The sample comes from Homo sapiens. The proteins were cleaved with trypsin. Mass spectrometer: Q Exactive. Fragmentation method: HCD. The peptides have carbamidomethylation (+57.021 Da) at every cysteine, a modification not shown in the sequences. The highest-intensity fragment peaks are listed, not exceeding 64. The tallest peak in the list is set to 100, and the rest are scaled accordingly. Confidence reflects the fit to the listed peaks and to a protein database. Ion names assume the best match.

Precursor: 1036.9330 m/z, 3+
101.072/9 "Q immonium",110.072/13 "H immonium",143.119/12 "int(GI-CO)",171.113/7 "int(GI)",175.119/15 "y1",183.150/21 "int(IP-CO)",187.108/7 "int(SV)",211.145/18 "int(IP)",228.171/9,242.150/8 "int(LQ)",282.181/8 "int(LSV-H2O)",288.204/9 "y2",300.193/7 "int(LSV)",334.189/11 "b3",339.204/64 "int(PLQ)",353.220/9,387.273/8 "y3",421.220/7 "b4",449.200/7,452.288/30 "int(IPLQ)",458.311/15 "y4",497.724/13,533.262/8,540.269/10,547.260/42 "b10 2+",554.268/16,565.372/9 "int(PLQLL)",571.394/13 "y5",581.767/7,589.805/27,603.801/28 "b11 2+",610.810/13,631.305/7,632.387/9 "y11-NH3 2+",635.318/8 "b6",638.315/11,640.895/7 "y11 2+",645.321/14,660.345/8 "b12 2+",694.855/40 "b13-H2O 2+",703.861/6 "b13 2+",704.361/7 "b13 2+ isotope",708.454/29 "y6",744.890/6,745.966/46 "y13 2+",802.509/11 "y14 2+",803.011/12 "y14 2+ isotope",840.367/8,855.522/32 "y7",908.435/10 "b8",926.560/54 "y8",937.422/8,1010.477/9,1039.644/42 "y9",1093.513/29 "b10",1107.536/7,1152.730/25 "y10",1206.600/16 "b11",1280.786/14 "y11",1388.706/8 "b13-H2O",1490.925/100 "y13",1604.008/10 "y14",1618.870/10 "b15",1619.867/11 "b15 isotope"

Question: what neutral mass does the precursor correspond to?
Subtract 1.00728 from the m/z and multiply the result by 3: 3107.777 Da.

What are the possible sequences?
VPHSVDCLQGILSVIPLQLLAFHLAVLR - secure

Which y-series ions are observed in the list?
y1, y2, y3, y4, y5, y6, y7, y8, y9, y10, y11, y13 and y14.

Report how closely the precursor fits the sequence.
The theoretical value, m/z 1036.9300, yields a relative error of +2.9 ppm.